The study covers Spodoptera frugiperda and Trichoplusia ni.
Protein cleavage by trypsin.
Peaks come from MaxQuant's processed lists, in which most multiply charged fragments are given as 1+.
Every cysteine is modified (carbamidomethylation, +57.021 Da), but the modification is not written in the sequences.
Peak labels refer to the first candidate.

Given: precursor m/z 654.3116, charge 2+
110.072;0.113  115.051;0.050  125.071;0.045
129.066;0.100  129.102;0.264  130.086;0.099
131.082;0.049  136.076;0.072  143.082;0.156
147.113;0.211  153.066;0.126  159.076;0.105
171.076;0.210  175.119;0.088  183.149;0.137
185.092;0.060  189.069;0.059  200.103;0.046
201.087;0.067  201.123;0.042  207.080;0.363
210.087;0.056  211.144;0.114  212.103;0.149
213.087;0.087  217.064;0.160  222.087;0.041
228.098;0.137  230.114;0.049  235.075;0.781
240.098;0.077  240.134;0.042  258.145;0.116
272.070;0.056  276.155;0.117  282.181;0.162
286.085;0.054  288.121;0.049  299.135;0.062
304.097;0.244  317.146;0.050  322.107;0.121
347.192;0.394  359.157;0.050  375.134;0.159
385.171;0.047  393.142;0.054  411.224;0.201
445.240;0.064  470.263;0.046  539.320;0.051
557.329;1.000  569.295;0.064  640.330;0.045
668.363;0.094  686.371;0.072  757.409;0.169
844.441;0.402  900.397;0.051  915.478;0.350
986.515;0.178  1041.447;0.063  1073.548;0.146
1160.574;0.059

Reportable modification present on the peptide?
Yes, this peptide carries oxidation on M1.

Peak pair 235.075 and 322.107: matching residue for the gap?
With a residue mass of 87.032, serine (S) matches the gap of 87.032.

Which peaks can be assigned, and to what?
147.11 y1 | 276.16 y2 | 347.19 y3 | 557.33 y5 | 686.37 y6 | 757.41 y7 | 844.44 y8 | 915.48 y9 | 986.52 y10 | 1073.55 y11 | 1160.57 y12 | 235.08 b2 | 322.11 b3 | 393.14 b4 | 129.10 y1-H2O | 130.09 y1-NH3 | 258.15 y2-H2O | 539.32 y5-H2O | 668.36 y6-H2O | 171.08 b2-CH4SO | 217.06 b2-H2O | 304.10 b3-H2O | 375.13 b4-H2O | 207.08 a2 | 131.08 internal SA-CO | 143.08 internal AA | 159.08 internal SA | 183.15 internal PI-CO | 201.09 internal AE | 211.14 internal PI | 212.10 internal SAA-H2O | 230.11 internal SAA | 282.18 internal PIA | 288.12 internal SAE | 317.15 internal SSAA | 359.16 internal ASAE | 385.17 internal SAEP | 411.22 internal AEPI

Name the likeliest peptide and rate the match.
1. M[+15.9949]SSAASAEPIAEK	high